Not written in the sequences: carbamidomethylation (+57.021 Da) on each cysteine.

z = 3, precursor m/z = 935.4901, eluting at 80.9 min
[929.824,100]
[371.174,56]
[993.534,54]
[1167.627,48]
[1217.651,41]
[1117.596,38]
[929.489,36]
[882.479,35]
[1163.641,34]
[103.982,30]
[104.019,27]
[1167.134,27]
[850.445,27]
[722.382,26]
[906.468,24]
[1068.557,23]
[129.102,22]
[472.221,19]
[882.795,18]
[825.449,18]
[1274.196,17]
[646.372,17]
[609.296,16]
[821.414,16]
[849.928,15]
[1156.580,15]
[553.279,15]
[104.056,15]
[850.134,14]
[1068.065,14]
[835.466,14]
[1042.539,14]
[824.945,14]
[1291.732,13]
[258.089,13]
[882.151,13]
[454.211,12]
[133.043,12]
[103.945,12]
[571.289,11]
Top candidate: CPLTVVQSRN[+0.9840]ELDKGIGTIISSPYR, 90% or CPLTVVQ[+0.9840]SRNELDKGIGTIISSPYR, 5%
Positional isomers that this scan does not fully resolve.
Mods: deamidation on N10
Formula: C121H202N34O40S
Theoretical neutral mass: 2803.4538 Da
Error: -1.9 ppm
Bond coverage: 14 of 24
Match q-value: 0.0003
Precursor neutral mass: 2803.448 Da
Fragment annotation (top candidate): 929.824 [p-NH3+++], 371.174 [b(3)], 993.534 [y(9)], 1167.627 [y(21)++ iso1], 1217.651 [y(22)++], 1117.596 [y(20)++], 929.489 [p-H2O+++], 882.479 [y(24)+++ iso1], 1163.641 [y(11)], 1167.134 [y(21)++], 722.382 [y(6)], 906.468 [b(16)++], 472.221 [b(4)], 825.449 [y(15)++ iso1], 1274.196 [y(23)++], 646.372 [y(12)++], 609.296 [y(5)], 821.414 [b(14)++], 849.928 [b(15)++], 1156.580 [b(10)], 553.279 [b(5)-H2O], 1068.065 [y(19)++], 835.466 [y(7)], 824.945 [y(15)++], 1291.732 [y(12)], 258.089 [b(2)], 882.151 [y(24)+++], 454.211 [b(4)-H2O], 133.043 [a(1)], 571.289 [b(5)]

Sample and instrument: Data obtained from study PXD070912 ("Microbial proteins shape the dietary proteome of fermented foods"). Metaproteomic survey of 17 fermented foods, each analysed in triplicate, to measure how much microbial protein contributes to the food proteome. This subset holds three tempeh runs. Sample details: material: tempeh; extract: SDS lysate, S-Trap tryptic peptides. Proteins were digested with trypsin. Fragmentation: HCD; instrument: Orbitrap Exploris 480.